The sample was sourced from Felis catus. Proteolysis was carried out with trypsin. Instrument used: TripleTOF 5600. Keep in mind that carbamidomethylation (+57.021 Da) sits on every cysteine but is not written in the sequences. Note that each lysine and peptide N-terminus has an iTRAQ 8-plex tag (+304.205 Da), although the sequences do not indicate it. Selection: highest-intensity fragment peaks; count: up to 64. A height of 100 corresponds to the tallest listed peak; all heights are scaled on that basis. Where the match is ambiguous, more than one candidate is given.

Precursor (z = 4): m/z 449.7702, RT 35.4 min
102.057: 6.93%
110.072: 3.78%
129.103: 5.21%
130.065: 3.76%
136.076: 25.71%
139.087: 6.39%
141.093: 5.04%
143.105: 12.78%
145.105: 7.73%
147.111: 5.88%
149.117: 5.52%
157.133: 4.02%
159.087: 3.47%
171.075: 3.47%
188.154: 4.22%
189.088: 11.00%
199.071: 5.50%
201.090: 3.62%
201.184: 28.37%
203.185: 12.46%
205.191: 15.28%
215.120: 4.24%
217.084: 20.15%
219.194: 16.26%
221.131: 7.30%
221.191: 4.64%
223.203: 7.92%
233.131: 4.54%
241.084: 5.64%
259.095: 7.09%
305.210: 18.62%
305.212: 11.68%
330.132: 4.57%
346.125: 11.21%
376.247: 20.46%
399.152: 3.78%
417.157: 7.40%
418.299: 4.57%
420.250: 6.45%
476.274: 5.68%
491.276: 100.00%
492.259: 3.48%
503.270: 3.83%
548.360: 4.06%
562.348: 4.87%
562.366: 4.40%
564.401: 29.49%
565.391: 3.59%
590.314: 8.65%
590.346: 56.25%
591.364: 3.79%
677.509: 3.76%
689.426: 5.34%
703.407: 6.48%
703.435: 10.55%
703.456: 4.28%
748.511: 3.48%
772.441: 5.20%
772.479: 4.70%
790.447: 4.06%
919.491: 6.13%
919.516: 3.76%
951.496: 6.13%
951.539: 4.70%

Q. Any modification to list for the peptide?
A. No, there is none to report.

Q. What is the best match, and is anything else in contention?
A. ADVLSEEAILK (0.99)

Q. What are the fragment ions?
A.
491.276 → b_2
590.346 → b_3
564.401 → y_2
376.247 → b_1
305.212 → whole tag
346.125 → int(SEE)
703.435 → b_4
772.441 → b_5-H2O
562.348 → a_3
790.447 → b_5
919.516 → b_6
748.511 → y_4